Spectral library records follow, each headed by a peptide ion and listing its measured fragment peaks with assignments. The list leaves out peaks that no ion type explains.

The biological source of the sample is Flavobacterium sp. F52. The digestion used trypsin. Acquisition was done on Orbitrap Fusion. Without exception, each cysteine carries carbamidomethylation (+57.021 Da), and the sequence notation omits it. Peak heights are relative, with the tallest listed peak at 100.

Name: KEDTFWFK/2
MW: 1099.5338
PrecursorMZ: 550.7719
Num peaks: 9
294.182 38 y2
480.257 45 y3
542.261 100 parent-NH3++
603.272 27 b5-H2O
621.291 24 b5
807.368 56 b6
843.402 45 y6
954.437 21 b7
972.442 86 y7
Estimated probability: 0.98

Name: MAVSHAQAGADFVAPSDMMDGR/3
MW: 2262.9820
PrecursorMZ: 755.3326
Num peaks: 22
427.205 3 b9++
454.682 47 y8++
462.722 4 b10++
490.201 33 y9++
520.233 32 b11++
584.761 4 b12-H2O++
593.766 55 b12++
597.276 3 b6
609.251 3 y5
643.301 43 b13++
669.817 5 b14-H2O++
678.822 27 b14++
724.273 8 y6
725.338 4 b7
811.311 13 y7
853.402 3 b9
908.357 100 y8
979.397 32 y9
1039.463 12 b11
1186.532 11 b12
1356.631 4 b14
1357.625 4 b14 isotope
Estimated probability: 0.99

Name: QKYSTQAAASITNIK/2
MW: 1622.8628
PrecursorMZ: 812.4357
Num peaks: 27
357.213 4 y3-NH3
374.240 4 y3
420.224 10 b3
430.712 2 b8-H2O++
588.364 2 y5
608.302 4 b5
617.309 3 b12-NH3++
673.836 2 b13-H2O++
675.402 5 y6
682.836 4 b13++
719.336 2 b6-NH3
730.871 2 b14-NH3++
736.358 3 b6
739.375 5 b14++
739.894 4 y14-NH3++
746.443 4 y7
748.405 10 y14++
790.380 3 b7-NH3
803.431 48 parent-H2O++
803.924 100 parent-NH3++
817.475 11 y8
878.435 3 b8
888.514 8 y9
1016.572 3 y10
1204.652 2 y12
1205.660 2 y12 isotope
1367.702 2 y13
Estimated probability: 0.99

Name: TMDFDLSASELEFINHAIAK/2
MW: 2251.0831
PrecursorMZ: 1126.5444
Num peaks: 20
205.103 23 a2
348.124 59 b3
402.267 31 y4
467.190 18 a4
495.188 27 b4
610.218 23 b5
653.375 98 y6
705.290 40 b6-H2O
723.307 74 b6
765.404 30 y14++
766.447 36 y7
792.328 27 b7-H2O
810.319 18 b7
879.446 23 y16++
913.519 25 y8
1010.497 23 y18++
1097.432 30 b10
1117.531 61 parent-H2O++
1118.043 100 parent-NH3++
1155.656 40 y10
Estimated probability: 0.99